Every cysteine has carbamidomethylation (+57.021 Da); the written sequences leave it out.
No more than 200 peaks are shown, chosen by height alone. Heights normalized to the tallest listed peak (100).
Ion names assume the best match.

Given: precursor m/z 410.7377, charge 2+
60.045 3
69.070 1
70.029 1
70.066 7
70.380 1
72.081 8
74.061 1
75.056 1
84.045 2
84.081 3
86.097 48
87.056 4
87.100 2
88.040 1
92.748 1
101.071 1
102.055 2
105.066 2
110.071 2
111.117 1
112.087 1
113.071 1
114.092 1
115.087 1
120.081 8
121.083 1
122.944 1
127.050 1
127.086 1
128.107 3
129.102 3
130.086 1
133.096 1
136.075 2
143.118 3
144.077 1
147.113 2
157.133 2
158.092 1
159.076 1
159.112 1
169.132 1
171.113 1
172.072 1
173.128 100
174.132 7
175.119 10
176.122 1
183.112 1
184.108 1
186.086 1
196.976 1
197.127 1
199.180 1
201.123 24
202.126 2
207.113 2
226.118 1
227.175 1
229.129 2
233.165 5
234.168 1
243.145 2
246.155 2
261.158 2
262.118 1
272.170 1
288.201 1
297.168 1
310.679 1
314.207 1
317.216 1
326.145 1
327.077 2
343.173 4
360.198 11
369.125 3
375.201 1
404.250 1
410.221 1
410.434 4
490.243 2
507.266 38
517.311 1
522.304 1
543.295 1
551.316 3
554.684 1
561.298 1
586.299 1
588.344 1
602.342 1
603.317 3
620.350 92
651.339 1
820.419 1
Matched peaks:
60.045 → a1
86.097 → imm L/I
87.056 → imm N
87.100 → imm L/I isotope
112.087 → imm R-NH3
120.081 → imm F
121.083 → imm F isotope
158.092 → y1-NH3
173.128 → a2
174.132 → a2 isotope
175.119 → y1
176.122 → y1 isotope
183.112 → b2-H2O
186.086 → int(NA)
199.180 → int(IL-CO)
201.123 → b2
202.126 → b2 isotope
227.175 → int(IL)
229.129 → y2-NH3
233.165 → int(LF-CO)
234.168 → int(LF-CO) isotope
246.155 → y2
261.158 → int(LF)
262.118 → int(FN)
310.679 → y5 2+
314.207 → b3
343.173 → y3-NH3
360.198 → y3
375.201 → int(LFN)
490.243 → y4-NH3
507.266 → y4
620.350 → y5
Proposed sequence: SILFNAR (99%)
Formula: C37H61N11O10; Monoisotopic mass: 819.4603 Da; Precursor error: +0.7 ppm; Share of listed intensity explained: 81%; Bond coverage: 5 of 6; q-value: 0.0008; Protein match: Phosphoribosylformylglycinamidine synthase (purL, Q9HXN2); Protein positions: 1112-1118; Protein's organism: Pseudomonas aeruginosa; Residues whose order the peaks leave open: S1-I2

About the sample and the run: Biological source: Pseudomonas aeruginosa BWHPSA046. The sample: strain: PAO1; material: total cell lysate; extract: streptavidin enrichment of desthiobiotin-clicked proteins. Proteins were cut into peptides with trypsin. Run on Q Exactive Plus. Fragments with a clear isotope pattern were recalculated as singly charged ions.